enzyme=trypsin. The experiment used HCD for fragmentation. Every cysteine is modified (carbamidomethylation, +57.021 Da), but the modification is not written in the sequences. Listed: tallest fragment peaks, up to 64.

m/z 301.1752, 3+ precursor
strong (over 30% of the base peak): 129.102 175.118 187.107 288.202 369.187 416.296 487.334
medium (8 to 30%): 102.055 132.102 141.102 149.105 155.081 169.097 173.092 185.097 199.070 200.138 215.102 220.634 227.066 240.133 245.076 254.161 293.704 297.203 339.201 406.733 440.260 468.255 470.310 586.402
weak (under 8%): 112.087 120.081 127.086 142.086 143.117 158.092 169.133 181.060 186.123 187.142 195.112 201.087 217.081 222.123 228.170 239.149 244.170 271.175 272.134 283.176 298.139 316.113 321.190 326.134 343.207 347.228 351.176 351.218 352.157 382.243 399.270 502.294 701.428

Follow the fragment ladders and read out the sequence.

In neutral form, the 3+ precursor at m/z 301.1752 has a mass of 900.504 Da.

Take water plus a proton (19.018) as the start and read the y series from the C-terminus:
y1 175.118: +156.100 = R
y2 288.202: +113.084 = L/I
y3 416.296: +128.094 = K
y4 487.334: +71.038 = A
y5 586.402: +99.068 = V
y6 701.428: +115.026 = D
Gap from the last y ion to MH+: 200.08 = a mass that would fit A + E

b ladder from the N-terminus, baseline proton = 1.007:
b2 201.087: +200.080 = a mass that would fit A + E
b3 316.113: +115.026 = D

Together the steps give [200.080 Da]DVAKLR, with each open stretch written as its mass. L stands for leucine or isoleucine, which have the same mass.

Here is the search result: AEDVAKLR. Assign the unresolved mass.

Gap 200.080 -> AE (200.080)
Total: 900.503 Da calculated, 900.504 Da from the precursor.

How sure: 0.99
Interpreted peaks:
102.055  imm. E
112.087  imm. R-NH3
158.092  y1-NH3
173.092  a2
175.118  y1
200.138  y3-NH3++
201.087  b2
244.170  y4++
271.175  y2-NH3
288.202  y2
293.704  y5++
316.113  b3
351.218  y6++
399.270  y3-NH3
406.733  y7-H2O++
416.296  y3
470.310  y4-NH3
487.334  y4
586.402  y5
701.428  y6